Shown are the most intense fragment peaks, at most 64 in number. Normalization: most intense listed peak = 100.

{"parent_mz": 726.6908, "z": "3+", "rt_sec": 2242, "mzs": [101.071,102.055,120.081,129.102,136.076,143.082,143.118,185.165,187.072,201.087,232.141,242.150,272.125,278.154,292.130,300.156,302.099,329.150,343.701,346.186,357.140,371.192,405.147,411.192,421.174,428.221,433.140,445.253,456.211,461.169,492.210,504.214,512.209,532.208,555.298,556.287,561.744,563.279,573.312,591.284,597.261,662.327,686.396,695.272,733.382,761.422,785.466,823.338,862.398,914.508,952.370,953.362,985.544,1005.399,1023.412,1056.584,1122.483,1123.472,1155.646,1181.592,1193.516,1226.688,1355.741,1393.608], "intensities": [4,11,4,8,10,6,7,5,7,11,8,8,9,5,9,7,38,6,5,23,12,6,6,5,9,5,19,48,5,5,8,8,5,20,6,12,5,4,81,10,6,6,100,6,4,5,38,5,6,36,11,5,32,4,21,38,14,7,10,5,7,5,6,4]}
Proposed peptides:
1. ADDMVYQEAVAAEVIQVNGR, almost certain
Chemical formula: C92H148N26O33S; Precursor mass error: +3.8 ppm; Cleavages seen: 17 of 19; Protein match: Small ribosomal subunit protein eS28 (rps28e, Q6LZI8); Species: Methanococcus maripaludis; Precursor neutral mass: 2177.051 Da; Order not shown by the fragments: A1-D2, G19-R20
Peak labels: y6 (686.396); y5 (573.312); y4 (445.253); y7 (785.466); b3 (302.099); y10 (1056.584); y8 (914.508); y9 (985.544); y3 (346.186); b9 (1023.412); b5 (532.208); b4 (433.140); b10 (1122.483); y5-NH3 (556.287); b8 (952.370); imm E (102.055); internal EA (201.087); y11 (1155.646); imm Y (136.076); internal YQ (292.130); internal YQE (421.174); internal AAE (272.125); internal IQ (242.150); a5 (504.214); internal YQEA (492.210); y2 (232.141); b2 (187.072); b11 (1193.516); internal EAV (300.156); internal EAVA (371.192); internal AA (143.082); a4 (405.147); y13 (1355.741); b6 (695.272); y12 (1226.688); b7 (823.338); internal DDMV (461.169); y6^2 (343.701); imm Q (101.071); b13 (1393.608); b9-H2O (1005.399)

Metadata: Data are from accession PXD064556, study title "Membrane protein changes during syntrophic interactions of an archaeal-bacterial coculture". Species in the dataset: Nitratidesulfovibrio vulgaris str. Hildenborough and Methanococcus maripaludis S2. Experimental condition: treatment: monoculture; material: whole cells; medium: CCMA medium, anaerobic, 37 °C; time: stationary phase. The sample was digested using trypsin. Fragment spectra were generated by HCD and measured on Orbitrap Exploris 480.